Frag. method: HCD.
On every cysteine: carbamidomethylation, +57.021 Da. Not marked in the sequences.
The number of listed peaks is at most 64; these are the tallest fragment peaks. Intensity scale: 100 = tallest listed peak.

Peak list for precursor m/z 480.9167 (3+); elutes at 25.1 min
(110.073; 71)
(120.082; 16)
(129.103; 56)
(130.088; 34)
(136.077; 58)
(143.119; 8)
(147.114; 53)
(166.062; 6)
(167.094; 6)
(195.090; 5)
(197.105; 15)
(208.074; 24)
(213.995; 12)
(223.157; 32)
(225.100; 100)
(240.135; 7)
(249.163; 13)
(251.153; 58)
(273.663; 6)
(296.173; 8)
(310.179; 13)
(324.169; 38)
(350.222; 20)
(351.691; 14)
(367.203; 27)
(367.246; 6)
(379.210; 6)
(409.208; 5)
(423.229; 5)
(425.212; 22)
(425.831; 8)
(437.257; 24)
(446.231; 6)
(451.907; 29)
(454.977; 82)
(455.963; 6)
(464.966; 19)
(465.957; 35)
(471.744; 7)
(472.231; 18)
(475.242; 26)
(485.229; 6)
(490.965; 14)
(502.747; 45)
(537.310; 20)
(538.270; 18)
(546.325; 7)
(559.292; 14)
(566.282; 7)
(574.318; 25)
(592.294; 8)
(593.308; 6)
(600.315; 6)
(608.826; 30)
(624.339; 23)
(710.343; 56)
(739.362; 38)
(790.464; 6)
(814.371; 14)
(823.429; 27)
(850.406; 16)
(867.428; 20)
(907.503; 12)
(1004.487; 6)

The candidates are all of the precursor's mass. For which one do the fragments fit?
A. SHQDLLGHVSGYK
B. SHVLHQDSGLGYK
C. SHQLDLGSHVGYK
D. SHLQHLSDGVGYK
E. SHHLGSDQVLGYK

Best fit: B

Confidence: 99%
Peak identities:
y1 147.114
y2 310.179
y3 367.203
y5 537.310
y6 624.339
y7 739.362
y8 867.428
y9 1004.487
y9++ 502.747
y10++ 559.292
y11++ 608.826
y12+++ 451.907
b2 225.100
b3 324.169
b4 437.257
b5 574.318
b6++ 351.691
b7++ 409.208
b11++ 566.282
y1-H2O 129.103
y1-NH3 130.088
y8-NH3 850.406
y8-H2O++ 425.212
y11-NH3++ 600.315
b9-H2O++ 472.231
a2 197.105
a3 296.173
prec-NH3+++ 475.242
int(LH-CO) 223.157
int(LH) 251.153
int(HVL) 350.222
int(LHQ) 379.210
immonium H 110.073
immonium Y 136.077